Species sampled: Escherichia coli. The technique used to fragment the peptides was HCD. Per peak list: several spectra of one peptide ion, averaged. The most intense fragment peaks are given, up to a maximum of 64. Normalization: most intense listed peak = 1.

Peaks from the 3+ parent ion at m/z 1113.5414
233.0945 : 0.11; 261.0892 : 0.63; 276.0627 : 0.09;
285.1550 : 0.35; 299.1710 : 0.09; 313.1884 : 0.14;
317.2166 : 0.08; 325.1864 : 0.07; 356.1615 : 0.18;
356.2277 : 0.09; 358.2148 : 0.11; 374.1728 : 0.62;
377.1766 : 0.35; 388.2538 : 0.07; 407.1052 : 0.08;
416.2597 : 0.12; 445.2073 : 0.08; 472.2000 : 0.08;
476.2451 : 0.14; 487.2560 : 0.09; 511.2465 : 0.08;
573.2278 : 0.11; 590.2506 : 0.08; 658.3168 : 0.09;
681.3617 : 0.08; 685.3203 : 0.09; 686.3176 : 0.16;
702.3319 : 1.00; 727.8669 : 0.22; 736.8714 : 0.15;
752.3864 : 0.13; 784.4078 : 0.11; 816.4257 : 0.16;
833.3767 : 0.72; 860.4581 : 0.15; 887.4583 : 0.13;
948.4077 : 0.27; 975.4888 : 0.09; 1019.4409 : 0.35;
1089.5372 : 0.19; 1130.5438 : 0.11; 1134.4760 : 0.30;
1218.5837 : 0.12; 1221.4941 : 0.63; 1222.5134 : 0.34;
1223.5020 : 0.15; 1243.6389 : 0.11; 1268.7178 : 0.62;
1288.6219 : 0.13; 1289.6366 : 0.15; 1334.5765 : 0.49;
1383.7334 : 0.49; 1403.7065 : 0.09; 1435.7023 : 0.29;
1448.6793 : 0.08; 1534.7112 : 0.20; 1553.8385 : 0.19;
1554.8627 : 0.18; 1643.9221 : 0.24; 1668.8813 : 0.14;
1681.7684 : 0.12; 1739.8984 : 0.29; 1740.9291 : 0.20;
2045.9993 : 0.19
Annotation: 377.1766 y3, 476.2451 y4, 702.3319 y6, 833.3767 y7, 948.4077 y8, 1019.4409 y9, 1134.4760 y10, 1221.4941 y11, 1334.5765 y12, 1534.7112 y14, 1681.7684 y15, 590.2506 b6, 816.4257 b8, 887.4583 b9, 1130.5438 b12, 1243.6389 b13, 573.2278 b6-NH3, 685.3203 b7-H2O, 686.3176 b7-NH3, 299.1710 int NAI, 1222.5134 y11 13C, 1223.5020 y11 13C2
Rank 1: FGEANAILAGDALQ(deam)TLAFSILSDADMPEVSDR (near certain)
Modifications: deamidation on Q14
Chemical formula: C145H228N36O52S
Monoisotopic mass: 3337.6024 Da
Matched intensity: 44%
Protein's organism: Escherichia coli